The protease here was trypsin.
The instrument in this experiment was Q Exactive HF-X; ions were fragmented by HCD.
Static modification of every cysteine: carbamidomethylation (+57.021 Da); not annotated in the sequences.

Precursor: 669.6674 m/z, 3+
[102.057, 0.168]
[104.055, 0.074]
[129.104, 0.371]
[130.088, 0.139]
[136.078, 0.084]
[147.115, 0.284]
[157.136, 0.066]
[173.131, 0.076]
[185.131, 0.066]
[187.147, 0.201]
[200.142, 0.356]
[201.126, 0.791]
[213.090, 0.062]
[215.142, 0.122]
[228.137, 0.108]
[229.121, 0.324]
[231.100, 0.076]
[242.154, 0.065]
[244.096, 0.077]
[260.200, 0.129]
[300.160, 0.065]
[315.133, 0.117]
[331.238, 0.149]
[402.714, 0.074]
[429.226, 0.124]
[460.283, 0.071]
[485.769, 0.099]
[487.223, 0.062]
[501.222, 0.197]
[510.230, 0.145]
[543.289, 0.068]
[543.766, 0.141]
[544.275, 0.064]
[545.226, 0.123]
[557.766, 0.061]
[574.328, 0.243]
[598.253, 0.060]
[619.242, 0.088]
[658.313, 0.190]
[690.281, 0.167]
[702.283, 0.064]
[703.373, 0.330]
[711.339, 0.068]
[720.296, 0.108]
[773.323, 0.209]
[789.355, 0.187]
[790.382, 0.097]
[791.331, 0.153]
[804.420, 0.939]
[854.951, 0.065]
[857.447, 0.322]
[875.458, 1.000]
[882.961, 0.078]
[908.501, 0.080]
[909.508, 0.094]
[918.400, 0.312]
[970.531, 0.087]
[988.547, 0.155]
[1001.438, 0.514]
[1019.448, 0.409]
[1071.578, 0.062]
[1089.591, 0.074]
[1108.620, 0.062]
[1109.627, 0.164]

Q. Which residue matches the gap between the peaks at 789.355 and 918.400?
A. The spacing comes out at 129.045. That corresponds to glutamate (E), residue mass 129.043.

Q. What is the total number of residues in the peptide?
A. The peptide has 18 residues.

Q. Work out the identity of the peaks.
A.
875.46  y8
804.42  y7
201.13  a2
1001.44  b9-H2O
1019.45  b9
129.10  y1-H2O
200.14  int AK
703.37  y6
229.12  b2
857.45  y8-H2O
918.40  b8
147.12  y1
574.33  y5
187.15  int TL-CO
501.22  b9-H2O²⁺
658.31  b6
789.36  b7
102.06  E immonium
988.55  y9
331.24  y3
510.23  b9²⁺
130.09  y1-NH3
260.20  y2
429.23  y8-H2O²⁺
215.14  int TL
315.13  int NEA
485.77  y9-H2O²⁺
970.53  y9-H2O
244.10  int EN
231.10  int ET
402.71  y7²⁺
104.06  M immonium
1089.59  y10
460.28  y4
543.29  b5
185.13  int IA
157.14  int IA-CO
300.16  b3
1071.58  y10-H2O
213.09  int ET-H2O
557.77  b10-H2O²⁺

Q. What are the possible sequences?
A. DIAKDDMETLATENEAIK, 0.99

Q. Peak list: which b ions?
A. b2, b3, b5, b6, b7, b8 and b9.